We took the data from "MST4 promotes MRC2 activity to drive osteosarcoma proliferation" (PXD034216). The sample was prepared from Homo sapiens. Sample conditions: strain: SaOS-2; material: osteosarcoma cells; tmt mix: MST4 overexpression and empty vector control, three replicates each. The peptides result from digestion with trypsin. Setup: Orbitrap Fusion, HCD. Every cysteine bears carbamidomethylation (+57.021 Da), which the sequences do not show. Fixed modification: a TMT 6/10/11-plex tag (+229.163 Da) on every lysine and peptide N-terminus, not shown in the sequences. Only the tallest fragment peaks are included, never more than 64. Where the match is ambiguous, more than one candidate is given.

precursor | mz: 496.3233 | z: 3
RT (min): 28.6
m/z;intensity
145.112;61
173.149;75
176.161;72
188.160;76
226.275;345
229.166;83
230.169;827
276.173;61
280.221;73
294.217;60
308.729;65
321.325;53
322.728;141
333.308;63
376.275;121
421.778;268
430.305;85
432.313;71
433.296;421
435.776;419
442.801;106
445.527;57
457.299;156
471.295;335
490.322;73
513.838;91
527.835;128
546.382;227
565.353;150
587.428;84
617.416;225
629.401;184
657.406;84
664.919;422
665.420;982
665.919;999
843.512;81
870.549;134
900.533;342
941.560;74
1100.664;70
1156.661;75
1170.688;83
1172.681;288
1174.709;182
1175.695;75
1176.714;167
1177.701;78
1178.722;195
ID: KGPEALGK [very high]
Modified residues: only the fixed ones
Share of listed intensity explained: 38%
Backbone bonds with an ion: 6 of 7
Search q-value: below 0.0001
Measured neutral mass: 1485.948 Da
Order not shown by the fragments: P3-E4
What each peak is:
tag ion: 230.169
b(1) 2+: 294.217
b(2) 2+: 322.728
y(1): 376.275
y(2): 433.296
b(4) 2+: 435.776
b(5) 2+: 471.295
p-H2O 3+: 490.322
b(6) 2+: 527.835
y(3): 546.382
b(1): 587.428
y(4): 617.416
y(6): 843.512
b(4): 870.549
y(7): 900.533